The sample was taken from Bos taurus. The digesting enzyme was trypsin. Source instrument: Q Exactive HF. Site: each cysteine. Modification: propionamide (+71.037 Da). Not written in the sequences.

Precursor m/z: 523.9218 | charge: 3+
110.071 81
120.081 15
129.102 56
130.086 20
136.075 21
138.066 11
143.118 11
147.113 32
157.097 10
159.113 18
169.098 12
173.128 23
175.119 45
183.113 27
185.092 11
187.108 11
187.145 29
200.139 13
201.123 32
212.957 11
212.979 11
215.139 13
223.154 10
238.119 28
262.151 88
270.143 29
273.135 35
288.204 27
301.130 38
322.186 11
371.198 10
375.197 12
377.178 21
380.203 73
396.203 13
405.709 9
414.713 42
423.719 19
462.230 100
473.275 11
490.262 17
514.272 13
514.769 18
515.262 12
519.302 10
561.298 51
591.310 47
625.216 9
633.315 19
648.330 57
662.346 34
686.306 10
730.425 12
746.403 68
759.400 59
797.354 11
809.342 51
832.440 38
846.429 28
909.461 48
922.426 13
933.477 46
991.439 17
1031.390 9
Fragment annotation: y1 = 175.119, y3 = 375.197, y4 = 462.230, y5 = 561.298, y6 = 648.330, b3 = 322.186, b8 = 809.342, b9 = 922.426, b10-H2O = 991.439, imm(H) = 110.071
Putative peptide: ALHEGEGDLSVSAER (confidence 0.99)
Chemical formula: C64H104N20O26
Calculated mass: 1568.7431 Da
Mass error: +0.3 ppm
Explained intensity: 25%
From protein: Cysteine--tRNA ligase, cytoplasmic (CARS1, A0AAF6DLF4)